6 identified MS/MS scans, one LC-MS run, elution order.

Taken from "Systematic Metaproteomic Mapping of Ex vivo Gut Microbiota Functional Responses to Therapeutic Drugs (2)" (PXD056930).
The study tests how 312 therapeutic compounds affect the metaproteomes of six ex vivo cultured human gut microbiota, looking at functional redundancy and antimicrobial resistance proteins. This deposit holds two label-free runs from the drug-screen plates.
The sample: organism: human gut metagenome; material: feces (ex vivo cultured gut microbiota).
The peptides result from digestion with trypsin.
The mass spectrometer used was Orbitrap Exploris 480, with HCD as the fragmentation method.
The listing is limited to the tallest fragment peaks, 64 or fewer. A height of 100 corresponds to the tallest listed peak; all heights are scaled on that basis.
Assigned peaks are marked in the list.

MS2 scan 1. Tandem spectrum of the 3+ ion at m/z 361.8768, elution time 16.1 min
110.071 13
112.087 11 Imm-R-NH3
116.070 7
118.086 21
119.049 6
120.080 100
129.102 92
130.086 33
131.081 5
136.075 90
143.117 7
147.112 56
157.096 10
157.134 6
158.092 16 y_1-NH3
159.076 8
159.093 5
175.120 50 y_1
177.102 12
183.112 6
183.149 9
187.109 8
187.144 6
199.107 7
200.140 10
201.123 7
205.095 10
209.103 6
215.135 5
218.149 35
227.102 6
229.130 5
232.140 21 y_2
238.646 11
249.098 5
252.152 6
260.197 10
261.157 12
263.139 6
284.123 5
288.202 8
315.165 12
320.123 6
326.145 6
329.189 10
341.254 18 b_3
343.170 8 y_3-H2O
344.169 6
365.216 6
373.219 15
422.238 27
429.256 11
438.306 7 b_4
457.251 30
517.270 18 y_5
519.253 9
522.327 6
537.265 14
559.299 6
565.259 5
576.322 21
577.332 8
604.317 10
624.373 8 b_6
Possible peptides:
  KLVPEGVEGR, fairly confident, 90%

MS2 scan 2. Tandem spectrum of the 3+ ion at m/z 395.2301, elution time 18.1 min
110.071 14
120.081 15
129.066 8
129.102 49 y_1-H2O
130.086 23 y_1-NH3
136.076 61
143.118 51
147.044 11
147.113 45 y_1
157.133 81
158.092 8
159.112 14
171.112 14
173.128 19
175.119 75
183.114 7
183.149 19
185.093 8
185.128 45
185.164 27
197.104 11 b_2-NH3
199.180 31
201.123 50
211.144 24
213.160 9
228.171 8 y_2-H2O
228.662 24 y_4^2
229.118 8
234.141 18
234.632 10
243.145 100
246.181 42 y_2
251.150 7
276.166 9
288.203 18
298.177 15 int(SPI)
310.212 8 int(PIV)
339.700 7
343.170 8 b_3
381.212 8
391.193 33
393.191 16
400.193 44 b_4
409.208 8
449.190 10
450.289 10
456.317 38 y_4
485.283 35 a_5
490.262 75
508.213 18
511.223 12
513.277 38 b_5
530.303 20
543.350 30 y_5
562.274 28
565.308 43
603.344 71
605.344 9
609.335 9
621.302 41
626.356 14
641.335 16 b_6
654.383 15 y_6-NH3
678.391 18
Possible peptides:
  GREGLQSPIVK, confident, 99%

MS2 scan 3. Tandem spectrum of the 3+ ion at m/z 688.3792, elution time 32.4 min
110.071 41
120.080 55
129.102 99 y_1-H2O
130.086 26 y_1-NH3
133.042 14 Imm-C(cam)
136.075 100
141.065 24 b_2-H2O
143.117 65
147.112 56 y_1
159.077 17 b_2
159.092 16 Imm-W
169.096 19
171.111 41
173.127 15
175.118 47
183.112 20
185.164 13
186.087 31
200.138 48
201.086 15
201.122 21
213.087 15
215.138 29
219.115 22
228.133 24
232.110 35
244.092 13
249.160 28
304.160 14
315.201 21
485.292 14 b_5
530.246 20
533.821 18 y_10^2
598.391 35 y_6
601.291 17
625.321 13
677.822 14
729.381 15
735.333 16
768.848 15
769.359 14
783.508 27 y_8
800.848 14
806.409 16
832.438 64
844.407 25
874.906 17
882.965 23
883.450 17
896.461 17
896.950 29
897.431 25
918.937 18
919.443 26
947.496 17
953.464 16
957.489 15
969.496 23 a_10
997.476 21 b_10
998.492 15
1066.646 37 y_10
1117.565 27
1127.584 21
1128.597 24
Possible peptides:
  TGIGRPGPC(cam)TPWGKPALGLK, fairly confident, 90%

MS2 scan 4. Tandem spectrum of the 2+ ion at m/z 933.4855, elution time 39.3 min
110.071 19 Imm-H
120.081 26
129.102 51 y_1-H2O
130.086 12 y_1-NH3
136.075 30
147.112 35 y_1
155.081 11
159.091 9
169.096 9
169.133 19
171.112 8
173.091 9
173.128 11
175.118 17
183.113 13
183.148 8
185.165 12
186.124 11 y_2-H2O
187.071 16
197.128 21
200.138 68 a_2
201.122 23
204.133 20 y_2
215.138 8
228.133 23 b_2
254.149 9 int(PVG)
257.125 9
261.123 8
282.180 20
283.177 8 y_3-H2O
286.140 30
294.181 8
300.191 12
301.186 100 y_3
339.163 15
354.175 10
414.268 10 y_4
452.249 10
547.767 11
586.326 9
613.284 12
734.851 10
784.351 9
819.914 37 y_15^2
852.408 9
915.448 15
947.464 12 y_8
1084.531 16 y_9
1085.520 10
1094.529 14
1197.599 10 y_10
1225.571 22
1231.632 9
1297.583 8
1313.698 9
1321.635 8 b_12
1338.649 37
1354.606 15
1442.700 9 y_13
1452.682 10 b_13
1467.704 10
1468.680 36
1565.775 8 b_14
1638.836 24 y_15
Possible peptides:
  NIPVGSTIHC(cam)IEMLPGK, confident, 99%

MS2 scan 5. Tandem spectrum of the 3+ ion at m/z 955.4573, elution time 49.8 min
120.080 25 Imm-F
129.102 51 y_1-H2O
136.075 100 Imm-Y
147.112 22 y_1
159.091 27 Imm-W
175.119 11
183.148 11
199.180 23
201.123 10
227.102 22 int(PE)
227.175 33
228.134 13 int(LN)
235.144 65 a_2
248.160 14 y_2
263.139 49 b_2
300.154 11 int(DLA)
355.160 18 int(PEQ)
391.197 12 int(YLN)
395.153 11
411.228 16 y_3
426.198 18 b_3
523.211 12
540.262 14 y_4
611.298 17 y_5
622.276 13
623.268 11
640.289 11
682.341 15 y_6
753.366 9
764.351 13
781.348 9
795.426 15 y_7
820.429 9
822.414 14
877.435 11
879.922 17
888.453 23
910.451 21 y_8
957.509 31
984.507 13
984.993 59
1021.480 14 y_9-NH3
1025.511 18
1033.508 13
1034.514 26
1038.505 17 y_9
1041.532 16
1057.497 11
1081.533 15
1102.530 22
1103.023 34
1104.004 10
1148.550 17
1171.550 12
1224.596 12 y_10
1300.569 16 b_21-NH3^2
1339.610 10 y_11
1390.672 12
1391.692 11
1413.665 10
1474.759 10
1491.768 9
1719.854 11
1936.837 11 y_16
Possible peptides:
  VYYLNFKPEQDQDWQDLAAEYTK, confident, 99%
Probably mixed in: ILLSSM(ox)PGC(cam)AVTEVEIDGVLHEYSTK (3+, m/z 955.46): 227.175 is b_2, 764.351 is y_6, 877.435 is y_7, 1148.550 is y_10, 1390.672 is y_12

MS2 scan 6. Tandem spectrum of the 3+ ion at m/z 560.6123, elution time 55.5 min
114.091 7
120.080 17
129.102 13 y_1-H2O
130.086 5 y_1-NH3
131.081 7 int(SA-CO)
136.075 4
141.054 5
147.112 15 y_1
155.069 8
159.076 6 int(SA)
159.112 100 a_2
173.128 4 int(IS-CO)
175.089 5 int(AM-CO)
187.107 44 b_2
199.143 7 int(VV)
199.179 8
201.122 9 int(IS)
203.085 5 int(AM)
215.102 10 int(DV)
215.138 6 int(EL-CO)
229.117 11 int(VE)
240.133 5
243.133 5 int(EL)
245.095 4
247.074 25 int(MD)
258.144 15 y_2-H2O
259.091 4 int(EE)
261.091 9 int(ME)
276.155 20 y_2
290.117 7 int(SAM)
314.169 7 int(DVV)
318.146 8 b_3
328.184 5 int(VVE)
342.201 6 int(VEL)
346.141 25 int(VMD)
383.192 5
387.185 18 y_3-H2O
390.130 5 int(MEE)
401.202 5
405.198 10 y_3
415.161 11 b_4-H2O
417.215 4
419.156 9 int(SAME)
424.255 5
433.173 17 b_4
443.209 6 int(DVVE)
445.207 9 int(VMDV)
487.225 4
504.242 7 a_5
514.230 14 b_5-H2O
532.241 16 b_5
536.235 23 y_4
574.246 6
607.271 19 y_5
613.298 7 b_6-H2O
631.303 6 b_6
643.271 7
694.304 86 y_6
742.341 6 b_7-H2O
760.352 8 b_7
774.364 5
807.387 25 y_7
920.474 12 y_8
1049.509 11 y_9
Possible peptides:
  SVMDVVELISAMEEK, confident, 99%